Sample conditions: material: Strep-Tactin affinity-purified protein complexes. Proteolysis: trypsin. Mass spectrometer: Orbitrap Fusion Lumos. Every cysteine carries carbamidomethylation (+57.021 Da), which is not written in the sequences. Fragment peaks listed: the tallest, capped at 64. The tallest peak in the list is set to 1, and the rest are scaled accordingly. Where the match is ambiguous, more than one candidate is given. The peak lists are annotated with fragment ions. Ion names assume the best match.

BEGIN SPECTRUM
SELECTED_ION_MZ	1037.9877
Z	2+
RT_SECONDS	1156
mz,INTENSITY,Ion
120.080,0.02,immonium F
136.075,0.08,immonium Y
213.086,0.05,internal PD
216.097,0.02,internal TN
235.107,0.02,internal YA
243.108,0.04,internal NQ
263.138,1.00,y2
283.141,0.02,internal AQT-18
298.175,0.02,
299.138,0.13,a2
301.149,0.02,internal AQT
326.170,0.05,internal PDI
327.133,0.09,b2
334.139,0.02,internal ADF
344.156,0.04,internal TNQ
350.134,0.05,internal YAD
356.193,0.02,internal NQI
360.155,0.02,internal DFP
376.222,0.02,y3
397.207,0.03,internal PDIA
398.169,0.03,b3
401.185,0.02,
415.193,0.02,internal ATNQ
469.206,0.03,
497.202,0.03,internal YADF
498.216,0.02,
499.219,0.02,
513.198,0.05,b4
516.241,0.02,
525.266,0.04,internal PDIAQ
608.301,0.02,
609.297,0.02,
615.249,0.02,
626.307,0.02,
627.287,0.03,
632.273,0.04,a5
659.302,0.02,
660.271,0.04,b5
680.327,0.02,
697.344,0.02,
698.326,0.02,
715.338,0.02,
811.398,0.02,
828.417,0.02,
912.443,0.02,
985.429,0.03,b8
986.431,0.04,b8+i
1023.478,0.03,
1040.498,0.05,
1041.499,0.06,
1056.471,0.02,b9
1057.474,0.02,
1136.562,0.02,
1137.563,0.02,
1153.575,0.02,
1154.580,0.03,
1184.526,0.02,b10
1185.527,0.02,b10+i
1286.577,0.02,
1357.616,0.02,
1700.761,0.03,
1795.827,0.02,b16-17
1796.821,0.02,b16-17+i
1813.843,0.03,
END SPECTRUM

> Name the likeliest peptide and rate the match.
YYADFPDIAQTATNQIPF - 0.99

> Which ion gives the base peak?
That peak, m/z 263.138, is y2: the last 2 residues (PF), charge 1+.

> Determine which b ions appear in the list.
b2, b3, b4, b5, b8, b9 and b10.